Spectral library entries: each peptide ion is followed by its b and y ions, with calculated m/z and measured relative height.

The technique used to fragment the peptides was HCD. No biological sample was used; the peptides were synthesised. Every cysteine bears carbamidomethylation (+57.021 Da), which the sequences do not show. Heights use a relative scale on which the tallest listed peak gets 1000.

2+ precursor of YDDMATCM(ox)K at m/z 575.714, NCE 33
	Mz=147.113 | y=438 | id=y1+
	Mz=279.098 | y=500 | id=b2+
	Mz=294.148 | y=255 | id=y2+
	Mz=394.124 | y=1000 | id=b3+

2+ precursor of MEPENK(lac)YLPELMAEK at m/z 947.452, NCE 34
	Mz=147.113 | y=81 | id=y1+
	Mz=261.090 | y=77 | id=b2+
	Mz=276.155 | y=65 | id=y2+
	Mz=347.193 | y=156 | id=y3+
	Mz=358.143 | y=12 | id=b3+
	Mz=409.210 | y=6 | id=y7++
	Mz=478.233 | y=228 | id=y4+
	Mz=487.186 | y=8 | id=b4+
	Mz=591.317 | y=140 | id=y5+
	Mz=601.229 | y=28 | id=b5+
	Mz=647.342 | y=12 | id=y10++
	Mz=652.297 | y=50 | id=b10++
	Mz=720.360 | y=38 | id=y6+
	Mz=801.345 | y=18 | id=b6+
	Mz=817.411 | y=1000 | id=y13++
	Mz=817.412 | y=1000 | id=y7+
	Mz=930.496 | y=276 | id=y8+
	Mz=964.408 | y=11 | id=b7+
	Mz=1077.492 | y=18 | id=b8+
	Mz=1093.560 | y=297 | id=y9+
	Mz=1293.676 | y=77 | id=y10+
	Mz=1407.719 | y=77 | id=y11+
	Mz=1536.761 | y=28 | id=y12+
	Mz=1547.712 | y=33 | id=b12+
	Mz=1633.814 | y=34 | id=y13+

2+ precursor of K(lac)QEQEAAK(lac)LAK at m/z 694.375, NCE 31
	Mz=147.113 | y=390 | id=y1+
	Mz=218.150 | y=1000 | id=y2+
	Mz=329.182 | y=677 | id=b2+
	Mz=331.234 | y=241 | id=y3+
	Mz=458.225 | y=205 | id=b3+
	Mz=465.766 | y=10 | id=y8++
	Mz=530.288 | y=21 | id=y9++
	Mz=531.350 | y=165 | id=y4+
	Mz=585.804 | y=106 | id=b9++
	Mz=594.317 | y=10 | id=y10++
	Mz=602.387 | y=135 | id=y5+
	Mz=673.424 | y=178 | id=y6+
	Mz=715.326 | y=26 | id=b5+
	Mz=786.363 | y=6 | id=b6+
	Mz=802.467 | y=139 | id=y7+
	Mz=857.400 | y=193 | id=b7+
	Mz=930.525 | y=271 | id=y8+
	Mz=1057.516 | y=22 | id=b8+
	Mz=1059.568 | y=658 | id=y9+
	Mz=1170.600 | y=120 | id=b9+
	Mz=1187.627 | y=107 | id=y10+

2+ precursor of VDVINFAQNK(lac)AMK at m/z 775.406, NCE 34
	Mz=147.113 | y=511 | id=y1+
	Mz=215.103 | y=858 | id=b2+
	Mz=278.153 | y=153 | id=y2+
	Mz=314.171 | y=1000 | id=b3+
	Mz=349.190 | y=148 | id=y3+
	Mz=427.255 | y=45 | id=b4+
	Mz=549.307 | y=292 | id=y4+
	Mz=663.349 | y=262 | id=y5+
	Mz=688.366 | y=79 | id=b6+
	Mz=791.408 | y=348 | id=y6+
	Mz=862.445 | y=868 | id=y7+
	Mz=1009.514 | y=431 | id=y8+
	Mz=1123.556 | y=845 | id=y9+
	Mz=1236.641 | y=233 | id=y10+
	Mz=1403.699 | y=53 | id=b12+

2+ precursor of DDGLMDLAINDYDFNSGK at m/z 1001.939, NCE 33
	Mz=147.113 | y=72 | id=y1+
	Mz=204.134 | y=80 | id=y2+
	Mz=231.061 | y=269 | id=b2+
	Mz=288.083 | y=1000 | id=b3+
	Mz=291.166 | y=197 | id=y3+
	Mz=401.167 | y=347 | id=b4+
	Mz=405.209 | y=265 | id=y4+
	Mz=532.207 | y=67 | id=b5+
	Mz=552.278 | y=352 | id=y5+
	Mz=647.234 | y=98 | id=b6+
	Mz=667.305 | y=252 | id=y6+
	Mz=760.318 | y=38 | id=b7+
	Mz=830.368 | y=231 | id=y7+
	Mz=831.355 | y=135 | id=b8+
	Mz=945.395 | y=146 | id=y8+
	Mz=1059.438 | y=440 | id=y9+
	Mz=1172.522 | y=374 | id=y10+
	Mz=1173.509 | y=213 | id=b11+
	Mz=1243.559 | y=364 | id=y11+
	Mz=1356.643 | y=123 | id=y12+
	Mz=1471.670 | y=152 | id=y13+
	Mz=1602.710 | y=58 | id=y14+

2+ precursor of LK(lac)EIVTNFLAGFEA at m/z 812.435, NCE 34
	Mz=219.098 | y=306 | id=y2+
	Mz=314.207 | y=556 | id=b2+
	Mz=366.166 | y=122 | id=y3+
	Mz=423.187 | y=39 | id=y4+
	Mz=435.750 | y=95 | id=b7++
	Mz=443.250 | y=1000 | id=b3+
	Mz=494.225 | y=85 | id=y5+
	Mz=509.284 | y=536 | id=b8++
	Mz=556.334 | y=421 | id=b4+
	Mz=565.826 | y=150 | id=b9++
	Mz=601.345 | y=45 | id=b10++
	Mz=607.309 | y=42 | id=y6+
	Mz=655.403 | y=403 | id=b5+
	Mz=703.390 | y=24 | id=b12++
	Mz=756.450 | y=140 | id=b6+
	Mz=870.493 | y=754 | id=b7+
	Mz=1017.562 | y=807 | id=b8+
	Mz=1130.646 | y=28 | id=b9+
	Mz=1201.683 | y=18 | id=b10+
	Mz=1258.704 | y=32 | id=b11+

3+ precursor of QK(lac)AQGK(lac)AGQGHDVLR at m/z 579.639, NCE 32
	Mz=175.119 | y=1000 | id=y1+
	Mz=288.203 | y=256 | id=y2+
	Mz=320.182 | y=210 | id=y5++
	Mz=329.182 | y=168 | id=b2+
	Mz=348.693 | y=209 | id=y6++
	Mz=387.271 | y=215 | id=y3+
	Mz=400.219 | y=121 | id=b3+
	Mz=412.722 | y=196 | id=y7++
	Mz=441.233 | y=433 | id=y8++
	Mz=457.241 | y=57 | id=b8++
	Mz=476.752 | y=344 | id=y9++
	Mz=502.298 | y=169 | id=y4+
	Mz=521.270 | y=32 | id=b9++
	Mz=528.278 | y=26 | id=b4+
	Mz=576.810 | y=66 | id=y10++
	Mz=605.320 | y=541 | id=y11++
	Mz=618.310 | y=18 | id=b11++
	Mz=639.357 | y=156 | id=y5+
	Mz=669.350 | y=114 | id=y12++
	Mz=675.823 | y=22 | id=b12++
	Mz=696.379 | y=524 | id=y6+
	Mz=704.868 | y=393 | id=y13++
	Mz=785.415 | y=128 | id=b6+
	Mz=804.926 | y=59 | id=y14++
	Mz=824.437 | y=147 | id=y7+
	Mz=881.459 | y=204 | id=y8+
	Mz=952.496 | y=465 | id=y9+
	Mz=1098.554 | y=33 | id=b10+
	Mz=1152.612 | y=22 | id=y10+
	Mz=1209.633 | y=96 | id=y11+

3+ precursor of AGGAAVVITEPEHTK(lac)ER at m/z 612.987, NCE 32
	Mz=129.066 | y=745 | id=b2+
	Mz=175.119 | y=1000 | id=y1+
	Mz=186.087 | y=345 | id=b3+
	Mz=257.124 | y=175 | id=b4+
	Mz=304.162 | y=769 | id=y2+
	Mz=328.162 | y=332 | id=b5+
	Mz=484.743 | y=800 | id=y7++
	Mz=504.278 | y=708 | id=y3+
	Mz=526.298 | y=127 | id=b7+
	Mz=599.789 | y=169 | id=y9++
	Mz=605.325 | y=24 | id=y4+
	Mz=705.865 | y=247 | id=y11++
	Mz=742.384 | y=40 | id=y5+
	Mz=790.918 | y=63 | id=y13++
	Mz=871.427 | y=58 | id=y6+
	Mz=966.525 | y=50 | id=b11+
	Mz=968.480 | y=851 | id=y7+
	Mz=1097.522 | y=142 | id=y8+
	Mz=1198.570 | y=254 | id=y9+

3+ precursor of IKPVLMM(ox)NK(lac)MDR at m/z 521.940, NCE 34
	Mz=175.119 | y=1000 | id=y1+
	Mz=242.186 | y=192 | id=b2+
	Mz=290.146 | y=208 | id=y2+
	Mz=421.186 | y=482 | id=y3+
	Mz=438.307 | y=54 | id=b4+
	Mz=507.214 | y=46 | id=y7++
	Mz=551.392 | y=41 | id=b5+
	Mz=563.756 | y=52 | id=y8++
	Mz=621.302 | y=220 | id=y4+
	Mz=661.817 | y=149 | id=y10++
	Mz=682.432 | y=59 | id=b6+
	Mz=735.345 | y=631 | id=y5+
	Mz=829.467 | y=37 | id=b7+
	Mz=882.381 | y=239 | id=y6+
	Mz=1013.421 | y=177 | id=y7+
	Mz=1126.505 | y=277 | id=y8+
	Mz=1225.574 | y=57 | id=y9+